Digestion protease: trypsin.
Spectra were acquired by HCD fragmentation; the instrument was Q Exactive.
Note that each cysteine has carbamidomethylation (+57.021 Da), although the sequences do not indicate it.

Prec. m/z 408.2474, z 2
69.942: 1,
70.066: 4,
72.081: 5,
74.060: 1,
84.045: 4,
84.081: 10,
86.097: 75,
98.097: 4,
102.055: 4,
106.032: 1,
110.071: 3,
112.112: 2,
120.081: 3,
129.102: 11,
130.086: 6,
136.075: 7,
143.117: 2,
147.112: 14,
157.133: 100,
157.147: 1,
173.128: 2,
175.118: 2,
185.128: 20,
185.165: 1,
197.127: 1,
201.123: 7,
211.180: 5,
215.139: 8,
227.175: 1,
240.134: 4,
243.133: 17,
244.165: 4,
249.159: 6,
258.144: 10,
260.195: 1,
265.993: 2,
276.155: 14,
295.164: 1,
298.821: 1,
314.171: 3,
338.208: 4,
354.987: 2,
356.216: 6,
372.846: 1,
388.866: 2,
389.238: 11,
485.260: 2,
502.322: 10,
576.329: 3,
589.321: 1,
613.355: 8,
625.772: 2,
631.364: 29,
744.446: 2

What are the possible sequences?
AIELLEK (fairly confident, 90%)

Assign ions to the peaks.
147.112 [y1], 276.155 [y2], 389.238 [y3], 502.322 [y4], 631.364 [y5], 744.446 [y6], 185.128 [b2], 314.171 [b3], 129.102 [y1-H2O], 130.086 [y1-NH3], 258.144 [y2-H2O], 613.355 [y5-H2O], 157.133 [a2], 215.139 [internal-IE-CO], 227.175 [internal-LL], 243.133 [internal-IE], 338.208 [internal-IEL-H2O], 356.216 [internal-IEL], 485.260 [internal-ELLE], 84.045 [imm(E-H2O)], 84.081 [imm(K-NH3)], 86.097 [imm(L/I)], 102.055 [imm(E)]